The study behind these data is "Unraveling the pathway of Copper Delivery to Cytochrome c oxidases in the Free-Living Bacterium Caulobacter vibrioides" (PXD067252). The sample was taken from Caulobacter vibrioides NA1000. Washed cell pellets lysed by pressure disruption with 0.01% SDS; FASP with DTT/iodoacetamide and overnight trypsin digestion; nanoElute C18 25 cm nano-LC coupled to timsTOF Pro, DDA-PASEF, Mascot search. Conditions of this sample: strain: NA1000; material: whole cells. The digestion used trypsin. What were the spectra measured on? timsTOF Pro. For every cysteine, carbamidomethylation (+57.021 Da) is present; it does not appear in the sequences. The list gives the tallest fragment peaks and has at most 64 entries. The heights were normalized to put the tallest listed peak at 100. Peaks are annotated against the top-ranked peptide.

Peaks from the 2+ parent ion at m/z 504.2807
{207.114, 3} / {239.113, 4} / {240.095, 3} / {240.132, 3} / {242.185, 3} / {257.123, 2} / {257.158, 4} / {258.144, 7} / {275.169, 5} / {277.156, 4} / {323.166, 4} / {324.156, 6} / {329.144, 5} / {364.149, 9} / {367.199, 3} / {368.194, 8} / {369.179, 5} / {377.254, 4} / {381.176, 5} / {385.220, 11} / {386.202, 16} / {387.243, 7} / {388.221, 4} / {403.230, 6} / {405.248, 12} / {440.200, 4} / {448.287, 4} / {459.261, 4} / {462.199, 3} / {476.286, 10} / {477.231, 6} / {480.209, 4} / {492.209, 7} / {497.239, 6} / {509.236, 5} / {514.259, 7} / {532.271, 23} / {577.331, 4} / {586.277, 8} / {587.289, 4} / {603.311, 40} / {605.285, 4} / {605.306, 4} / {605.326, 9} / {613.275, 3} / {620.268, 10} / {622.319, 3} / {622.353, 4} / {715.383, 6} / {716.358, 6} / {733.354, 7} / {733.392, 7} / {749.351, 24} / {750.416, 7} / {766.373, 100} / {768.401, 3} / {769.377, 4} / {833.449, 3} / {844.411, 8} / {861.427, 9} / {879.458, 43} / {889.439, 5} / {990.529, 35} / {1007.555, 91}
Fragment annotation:
275.169,y2
403.230,y3
532.271,y4
603.311,y5
766.373,y6
879.458,y7
242.185,b2
405.248,b3
476.286,b4
605.326,b5
733.392,b6
367.199,b6(2+)
257.158,y2-18
258.144,y2-17
385.220,y3-18
386.202,y3-17
514.259,y4-18
586.277,y5-17
749.351,y6-17
387.243,b3-18
388.221,b3-17
459.261,b4-17
715.383,b6-18
716.358,b6-17
844.411,b7-17
377.254,a3
577.331,a5
1007.555,precursor
257.123,internal QQ
277.156,internal LY
329.144,internal AEQ
364.149,internal YAE
477.231,internal LYAE
492.209,internal YAEQ
Call: KLYAEQQK - confident, 99%
Modified residues: none; Precursor error: +2.1 ppm; Matched intensity: 74%; Backbone bonds with an ion: 6 of 7; Source protein: Parvulin-like PPIase (CCNA_03163, A0A0H3CAX1); Residues: 138-145; Species: Caulobacter vibrioides; Observed mass: 1006.547 Da